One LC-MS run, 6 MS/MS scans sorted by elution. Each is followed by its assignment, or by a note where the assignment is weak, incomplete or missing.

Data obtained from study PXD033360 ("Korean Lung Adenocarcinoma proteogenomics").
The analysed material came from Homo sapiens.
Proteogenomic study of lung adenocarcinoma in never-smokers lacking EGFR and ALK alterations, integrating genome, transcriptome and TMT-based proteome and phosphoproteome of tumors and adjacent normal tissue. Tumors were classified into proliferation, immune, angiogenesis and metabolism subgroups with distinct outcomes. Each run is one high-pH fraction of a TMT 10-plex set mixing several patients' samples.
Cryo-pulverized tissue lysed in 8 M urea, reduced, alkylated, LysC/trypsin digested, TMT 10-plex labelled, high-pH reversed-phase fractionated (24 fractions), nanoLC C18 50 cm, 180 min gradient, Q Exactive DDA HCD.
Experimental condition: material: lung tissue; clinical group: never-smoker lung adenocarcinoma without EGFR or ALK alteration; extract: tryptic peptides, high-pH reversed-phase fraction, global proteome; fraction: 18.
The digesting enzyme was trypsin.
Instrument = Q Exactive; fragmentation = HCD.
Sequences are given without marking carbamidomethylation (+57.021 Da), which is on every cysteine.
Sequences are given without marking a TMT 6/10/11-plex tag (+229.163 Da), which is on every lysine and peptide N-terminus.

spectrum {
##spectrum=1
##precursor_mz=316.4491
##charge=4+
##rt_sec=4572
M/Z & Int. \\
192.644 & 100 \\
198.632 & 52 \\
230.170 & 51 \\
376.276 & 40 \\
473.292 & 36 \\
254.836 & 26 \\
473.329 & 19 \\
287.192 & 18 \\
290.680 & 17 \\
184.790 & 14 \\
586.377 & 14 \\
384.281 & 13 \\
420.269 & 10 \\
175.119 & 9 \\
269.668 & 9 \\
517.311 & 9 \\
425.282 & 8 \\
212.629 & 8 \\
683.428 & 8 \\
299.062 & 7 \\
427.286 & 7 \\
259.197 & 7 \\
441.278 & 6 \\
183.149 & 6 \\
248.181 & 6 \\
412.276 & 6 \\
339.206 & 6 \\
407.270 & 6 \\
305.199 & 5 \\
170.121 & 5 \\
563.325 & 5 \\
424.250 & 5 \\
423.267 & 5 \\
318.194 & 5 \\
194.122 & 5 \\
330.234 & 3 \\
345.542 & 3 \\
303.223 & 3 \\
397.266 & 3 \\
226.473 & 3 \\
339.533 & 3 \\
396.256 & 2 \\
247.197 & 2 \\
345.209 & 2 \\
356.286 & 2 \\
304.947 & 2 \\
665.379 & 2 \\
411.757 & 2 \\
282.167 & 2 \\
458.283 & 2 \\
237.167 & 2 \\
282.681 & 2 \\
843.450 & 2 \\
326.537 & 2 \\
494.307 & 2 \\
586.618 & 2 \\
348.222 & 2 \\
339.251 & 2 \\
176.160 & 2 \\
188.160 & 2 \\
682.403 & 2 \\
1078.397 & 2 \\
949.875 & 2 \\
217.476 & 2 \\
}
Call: GHRPLD(-18.01)K (confidence 0.90)
PTMs: dehydration on D6 | Elemental formula: C51[13C]8H97N15[15N]2O13 | Species: Homo sapiens | Stretches of unproven order: none
Assigned peaks: y1 at 376.276 | y2 at 473.292 | y3 at 586.377 | y4 at 683.428 | y5^2 at 420.269 | b1 at 287.192 | b2 at 424.250 | b2^2 at 212.629 | b3^2 at 290.680 | b3^3 at 194.122 | b4^2 at 339.206 | b4^3 at 226.473 | y5-NH3^2 at 411.757 | b3-NH3 at 563.325 | b3-NH3^2 at 282.167 | a1 at 259.197 | a2 at 396.256 | intact tag at 230.170

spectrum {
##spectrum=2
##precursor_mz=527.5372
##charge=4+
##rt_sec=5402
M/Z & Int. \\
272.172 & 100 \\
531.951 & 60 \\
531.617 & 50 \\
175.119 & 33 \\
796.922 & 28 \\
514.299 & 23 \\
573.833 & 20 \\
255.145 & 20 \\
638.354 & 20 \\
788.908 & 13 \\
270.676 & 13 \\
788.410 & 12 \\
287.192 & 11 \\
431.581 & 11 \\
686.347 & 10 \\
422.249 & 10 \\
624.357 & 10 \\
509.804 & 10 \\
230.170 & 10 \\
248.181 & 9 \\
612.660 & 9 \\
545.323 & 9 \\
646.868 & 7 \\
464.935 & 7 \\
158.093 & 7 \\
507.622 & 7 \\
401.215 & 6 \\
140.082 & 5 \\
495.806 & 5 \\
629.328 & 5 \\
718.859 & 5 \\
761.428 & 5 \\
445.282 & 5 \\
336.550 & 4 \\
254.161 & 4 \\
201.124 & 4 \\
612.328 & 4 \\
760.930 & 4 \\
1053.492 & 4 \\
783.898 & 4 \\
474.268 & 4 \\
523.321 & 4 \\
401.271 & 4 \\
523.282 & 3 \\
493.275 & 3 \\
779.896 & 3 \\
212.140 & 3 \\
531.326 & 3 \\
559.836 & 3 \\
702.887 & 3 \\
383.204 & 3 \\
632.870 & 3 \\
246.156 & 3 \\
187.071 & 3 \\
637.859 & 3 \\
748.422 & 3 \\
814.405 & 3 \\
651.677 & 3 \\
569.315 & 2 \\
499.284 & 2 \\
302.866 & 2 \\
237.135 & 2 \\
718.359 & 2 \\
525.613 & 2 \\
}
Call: GPRPIREAGEQGDIEPR at M+1 (confidence 0.99)
PTMs: only the fixed ones | Elemental formula: C86[13C]4H149N28[15N]O29 | Species: Homo sapiens | Stretches of unproven order: P2-R3, P4-R6, E7-E10
Assigned peaks: y1 at 175.119 | y2 at 272.172 | y3 at 401.215 | y4 at 514.299 | y5 at 629.328 | y6 at 686.347 | y7 at 814.405 | y14^2 at 783.898 | b1 at 287.192 | b3^2 at 270.676 | b6^3 at 302.866 | b10^2 at 646.868 | b10^3 at 431.581 | b11^3 at 474.268 | b12^3 at 493.275 | b13^2 at 796.922 | b13^3 at 531.617 | b14^3 at 569.315 | b15^3 at 612.328 | y1-NH3 at 158.093 | y2-H2O at 254.161 | y2-NH3 at 255.145 | y3-H2O at 383.204 | y10-H2O at 1053.492 | b3-NH3 at 523.321 | b6-NH3^2 at 445.282 | b7-NH3^2 at 509.804 | b8-NH3^2 at 545.323 | b9-NH3^2 at 573.833 | b10-H2O^2 at 637.859 | b10-NH3^2 at 638.354 | b13-NH3^2 at 788.410 | GE internal at 187.071 | intact tag at 230.170 | b13^3+i at 531.951 | b15^3+i at 612.660 | b13-NH3^2+i at 788.908

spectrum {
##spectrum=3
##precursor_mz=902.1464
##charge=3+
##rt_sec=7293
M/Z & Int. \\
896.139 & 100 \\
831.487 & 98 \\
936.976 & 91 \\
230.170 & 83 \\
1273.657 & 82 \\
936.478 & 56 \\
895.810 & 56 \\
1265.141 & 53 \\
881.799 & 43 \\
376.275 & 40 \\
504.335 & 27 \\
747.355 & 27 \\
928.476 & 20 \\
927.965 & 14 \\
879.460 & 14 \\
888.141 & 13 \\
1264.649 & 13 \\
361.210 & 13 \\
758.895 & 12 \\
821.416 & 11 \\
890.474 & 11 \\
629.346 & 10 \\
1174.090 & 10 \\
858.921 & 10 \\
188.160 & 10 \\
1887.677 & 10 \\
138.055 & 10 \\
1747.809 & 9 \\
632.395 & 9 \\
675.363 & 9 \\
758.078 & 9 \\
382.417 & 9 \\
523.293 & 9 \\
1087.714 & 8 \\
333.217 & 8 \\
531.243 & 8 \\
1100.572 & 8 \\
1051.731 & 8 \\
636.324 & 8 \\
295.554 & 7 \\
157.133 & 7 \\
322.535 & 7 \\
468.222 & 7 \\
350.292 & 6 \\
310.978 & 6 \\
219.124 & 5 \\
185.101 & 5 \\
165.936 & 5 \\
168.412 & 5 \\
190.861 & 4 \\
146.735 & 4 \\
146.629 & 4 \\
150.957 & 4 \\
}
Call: MQEEVVRREEAAVDAQQQK at M+2 (confidence 0.99)
PTMs: only the fixed ones | Elemental formula: C107[13C]8H194N32[15N]2O38S | Species: Homo sapiens | Stretches of unproven order: Q2-E4, V5-R8, E9-A12, V13-D14, A15-Q16
Assigned peaks: y1 at 376.275 | y2 at 504.335 | y3 at 632.395 | y5 at 831.487 | y7^2 at 523.293 | b1 at 361.210 | b4 at 747.355 | b8^2 at 629.346 | b14^2 at 936.478 | b6-NH3 at 928.476 | b14-NH3^2 at 927.965 | a1 at 333.217 | precursor-NH3^3 at 895.810 | intact tag at 230.170 | precursor-NH3^3+i at 896.139 | b14^2+i at 936.976

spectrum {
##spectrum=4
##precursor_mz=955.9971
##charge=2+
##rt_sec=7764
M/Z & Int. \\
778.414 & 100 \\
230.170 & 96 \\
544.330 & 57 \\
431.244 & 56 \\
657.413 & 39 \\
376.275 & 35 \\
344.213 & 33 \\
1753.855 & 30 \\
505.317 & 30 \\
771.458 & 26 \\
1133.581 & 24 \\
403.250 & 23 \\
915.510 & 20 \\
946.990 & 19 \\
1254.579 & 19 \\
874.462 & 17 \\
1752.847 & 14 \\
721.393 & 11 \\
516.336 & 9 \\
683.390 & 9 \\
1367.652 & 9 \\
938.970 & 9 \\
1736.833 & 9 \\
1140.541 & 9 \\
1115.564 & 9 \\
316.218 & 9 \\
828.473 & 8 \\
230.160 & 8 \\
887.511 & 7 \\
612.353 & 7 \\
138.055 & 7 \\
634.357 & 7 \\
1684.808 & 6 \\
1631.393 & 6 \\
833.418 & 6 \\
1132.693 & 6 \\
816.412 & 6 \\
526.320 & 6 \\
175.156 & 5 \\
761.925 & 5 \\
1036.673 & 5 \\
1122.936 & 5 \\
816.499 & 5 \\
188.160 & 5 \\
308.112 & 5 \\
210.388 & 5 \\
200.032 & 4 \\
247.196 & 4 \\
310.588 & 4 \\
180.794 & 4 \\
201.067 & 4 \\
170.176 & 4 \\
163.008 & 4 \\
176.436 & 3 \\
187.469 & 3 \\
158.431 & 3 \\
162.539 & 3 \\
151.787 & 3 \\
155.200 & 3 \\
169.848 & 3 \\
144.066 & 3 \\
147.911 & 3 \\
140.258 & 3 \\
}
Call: NSLLNGSW(+31.99)GSEEK (confidence 0.90)
PTMs: dioxidation on W8 | Elemental formula: C76[13C]8H133N19[15N]2O29 | Species: Homo sapiens | Stretches of unproven order: none
Assigned peaks: y1 at 376.275 | y2 at 505.317 | y3 at 634.357 | y4 at 721.393 | y5 at 778.414 | y8 at 1140.541 | y9 at 1254.579 | y10 at 1367.652 | b1 at 344.213 | b2 at 431.244 | b3 at 544.330 | b4 at 657.413 | b5 at 771.458 | b6 at 828.473 | b7 at 915.510 | b8 at 1133.581 | b3-H2O at 526.320 | b8-H2O at 1115.564 | a1 at 316.218 | a2 at 403.250 | a3 at 516.336 | a7 at 887.511 | precursor-H2O^2 at 946.990 | intact tag at 230.170

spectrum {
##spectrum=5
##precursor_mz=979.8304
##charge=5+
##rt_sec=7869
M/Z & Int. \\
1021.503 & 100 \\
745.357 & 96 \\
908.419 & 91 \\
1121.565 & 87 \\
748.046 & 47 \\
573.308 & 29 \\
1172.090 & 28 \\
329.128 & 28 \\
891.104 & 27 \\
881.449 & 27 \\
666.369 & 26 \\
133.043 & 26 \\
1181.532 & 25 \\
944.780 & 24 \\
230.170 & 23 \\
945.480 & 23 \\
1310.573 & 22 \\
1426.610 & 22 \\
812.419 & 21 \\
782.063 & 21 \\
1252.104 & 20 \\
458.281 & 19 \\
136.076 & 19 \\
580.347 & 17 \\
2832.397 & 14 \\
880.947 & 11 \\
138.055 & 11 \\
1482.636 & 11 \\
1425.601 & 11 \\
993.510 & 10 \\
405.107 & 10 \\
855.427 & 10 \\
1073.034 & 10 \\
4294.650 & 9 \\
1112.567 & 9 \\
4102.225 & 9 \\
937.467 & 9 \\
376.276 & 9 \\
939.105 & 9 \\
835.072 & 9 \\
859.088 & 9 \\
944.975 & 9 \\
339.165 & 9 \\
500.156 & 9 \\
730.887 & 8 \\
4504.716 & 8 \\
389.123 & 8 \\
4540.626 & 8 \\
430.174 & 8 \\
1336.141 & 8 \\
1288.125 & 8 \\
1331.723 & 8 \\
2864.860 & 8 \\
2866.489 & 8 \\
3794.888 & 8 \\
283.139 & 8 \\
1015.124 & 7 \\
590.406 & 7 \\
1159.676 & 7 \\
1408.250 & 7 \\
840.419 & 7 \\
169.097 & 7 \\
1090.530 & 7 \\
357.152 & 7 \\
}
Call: LDDGDYLCEDGCQNNCPACTPGQAQHYEGDRLCGM(+15.99)LTK at M+2 (confidence 0.70); else LDDGDYLCEDGCQNNCPACTP(+15.99)GQAQHYEGDRLCGMLTK at M+2 (confidence 0.10); else something else (confidence 0.20)
These differ only in where the modification sits.
Assigned peaks for the first candidate: y1 at 376.276 | y3 at 590.406 | b2 at 458.281 | b3 at 573.308 | b5 at 745.357 | b6 at 908.419 | b7 at 1021.503 | b8 at 1181.532 | b9 at 1310.573 | b10 at 1425.601 | b11 at 1482.636 | y6-NH3 at 937.467 | y8-CH4SO at 1159.676 | y10-CH4SO at 1331.723 | a7 at 993.510 | PGQ internal at 283.139 | CPA internal at 329.128 | QNN internal at 357.152 | NNC internal at 389.123 | CED internal at 405.107 | HYE internal at 430.174 | imm C(cam) at 133.043 | imm Y at 136.076 | intact tag at 230.170 | b10+i at 1426.610

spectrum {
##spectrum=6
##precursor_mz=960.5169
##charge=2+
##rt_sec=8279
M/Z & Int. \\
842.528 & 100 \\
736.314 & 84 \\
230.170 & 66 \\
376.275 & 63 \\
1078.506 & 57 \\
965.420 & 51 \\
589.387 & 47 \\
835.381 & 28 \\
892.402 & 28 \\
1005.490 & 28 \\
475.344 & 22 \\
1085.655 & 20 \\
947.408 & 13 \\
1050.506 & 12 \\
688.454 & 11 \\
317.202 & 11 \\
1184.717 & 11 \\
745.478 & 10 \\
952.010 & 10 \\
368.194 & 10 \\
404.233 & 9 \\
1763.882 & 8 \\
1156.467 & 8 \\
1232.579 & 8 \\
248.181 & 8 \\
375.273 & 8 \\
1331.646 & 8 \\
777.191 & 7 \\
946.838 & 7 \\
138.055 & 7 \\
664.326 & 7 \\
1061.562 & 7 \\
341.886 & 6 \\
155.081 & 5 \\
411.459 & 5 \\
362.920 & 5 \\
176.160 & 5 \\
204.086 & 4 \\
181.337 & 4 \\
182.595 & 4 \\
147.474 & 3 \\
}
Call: no reliable match